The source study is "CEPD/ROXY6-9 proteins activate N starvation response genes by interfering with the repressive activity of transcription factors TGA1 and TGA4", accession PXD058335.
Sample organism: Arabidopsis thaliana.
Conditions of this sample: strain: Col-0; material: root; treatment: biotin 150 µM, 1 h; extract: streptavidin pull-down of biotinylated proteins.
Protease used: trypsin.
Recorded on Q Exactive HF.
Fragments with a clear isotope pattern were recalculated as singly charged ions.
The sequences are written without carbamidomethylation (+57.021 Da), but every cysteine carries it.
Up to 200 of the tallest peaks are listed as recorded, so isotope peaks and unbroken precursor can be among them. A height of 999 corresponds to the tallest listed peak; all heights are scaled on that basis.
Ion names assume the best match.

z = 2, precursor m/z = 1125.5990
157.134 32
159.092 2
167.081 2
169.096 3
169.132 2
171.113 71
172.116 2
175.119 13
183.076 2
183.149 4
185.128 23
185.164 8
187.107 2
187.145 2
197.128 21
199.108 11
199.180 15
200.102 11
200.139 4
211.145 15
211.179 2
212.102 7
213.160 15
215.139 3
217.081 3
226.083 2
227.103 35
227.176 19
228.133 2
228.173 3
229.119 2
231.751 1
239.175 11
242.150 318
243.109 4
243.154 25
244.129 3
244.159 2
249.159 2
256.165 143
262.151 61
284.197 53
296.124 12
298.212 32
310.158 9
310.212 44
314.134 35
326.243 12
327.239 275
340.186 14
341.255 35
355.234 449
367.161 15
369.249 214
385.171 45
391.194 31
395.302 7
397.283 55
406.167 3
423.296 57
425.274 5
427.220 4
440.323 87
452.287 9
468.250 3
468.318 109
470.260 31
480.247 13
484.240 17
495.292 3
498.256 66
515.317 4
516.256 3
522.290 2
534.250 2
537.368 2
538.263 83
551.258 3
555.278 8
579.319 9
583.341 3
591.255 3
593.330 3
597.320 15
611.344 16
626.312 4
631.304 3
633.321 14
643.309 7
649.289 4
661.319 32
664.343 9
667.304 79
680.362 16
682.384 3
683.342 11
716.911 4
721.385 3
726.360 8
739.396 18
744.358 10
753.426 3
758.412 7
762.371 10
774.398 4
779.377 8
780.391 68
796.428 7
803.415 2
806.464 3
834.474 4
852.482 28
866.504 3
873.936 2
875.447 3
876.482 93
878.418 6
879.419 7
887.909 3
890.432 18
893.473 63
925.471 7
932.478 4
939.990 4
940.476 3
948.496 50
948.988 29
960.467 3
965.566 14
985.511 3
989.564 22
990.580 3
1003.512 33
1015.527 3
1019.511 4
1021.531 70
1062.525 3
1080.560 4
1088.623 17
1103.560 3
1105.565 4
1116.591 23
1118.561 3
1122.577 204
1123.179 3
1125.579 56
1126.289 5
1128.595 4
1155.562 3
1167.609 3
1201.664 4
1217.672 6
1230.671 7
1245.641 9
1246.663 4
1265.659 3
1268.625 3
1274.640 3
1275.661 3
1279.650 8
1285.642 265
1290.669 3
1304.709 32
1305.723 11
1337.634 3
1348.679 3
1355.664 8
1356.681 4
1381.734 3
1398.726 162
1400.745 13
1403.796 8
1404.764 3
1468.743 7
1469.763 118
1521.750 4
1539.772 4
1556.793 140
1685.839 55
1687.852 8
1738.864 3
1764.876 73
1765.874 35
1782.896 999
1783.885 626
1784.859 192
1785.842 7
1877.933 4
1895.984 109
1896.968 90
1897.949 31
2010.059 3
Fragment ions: 157.13 (internal-AI-CO), 171.11 (b2), 172.12 (b2+i), 175.12 (y1), 183.15 (internal-LP-CO), 185.13 (internal-AI), 199.11 (internal-PE-CO), 199.18 (internal-IL-CO), 211.15 (internal-LP), 217.08 (internal-ES), 227.10 (internal-PE), 227.18 (internal-IL), 242.15 (b3), 243.15 (b3+i), 244.16 (b3+2i), 256.17 (internal-AAI), 262.15 (y2), 296.12 (internal-PES-H2O), 298.21 (internal-AIL), 314.13 (internal-PES), 327.24 (a4), 340.19 (internal-LPE), 355.23 (b4), 369.25 (internal-AAIL), 385.17 (internal-PESA), 391.19 (y3), 427.22 (internal-LPES), 440.32 (a5), 468.32 (b5), 498.26 (internal-PESAL), 538.26 (y4), 649.29 (y5-H2O), 661.32 (internal-PESALY), 667.30 (y5), 762.37 (y6-H2O), 780.39 (y6), 834.47 (b9-H2O), 852.48 (b9), 893.47 (y7), 948.50 (y16^2), 965.57 (b10), 1003.51 (y8-H2O), 1021.53 (y8), 1116.59 (precursor-H2O^2), 1122.58 (y9), 1268.63 (y10-NH3), 1285.64 (y10), 1398.73 (y11), 1469.76 (y12), 1539.77 (y13-NH3), 1556.79 (y13), 1685.84 (y14), 1764.88 (y15-H2O), 1765.87 (y15-H2O+i), 1782.90 (y15), 1783.89 (y15+i), 1895.98 (y16)
Possible peptides:
* VAAILPESALYTQLLEFESR [near certain]
Chemical formula: C103H164N24O32 | Monoisotopic mass: 2249.1943 Da | Intensity explained: 78% | Protein: SWI/SNF complex component SNF12 homolog (At5g14170, Q9FMT4) | Protein's organism: Arabidopsis thaliana | Order not shown by the fragments: V1-A2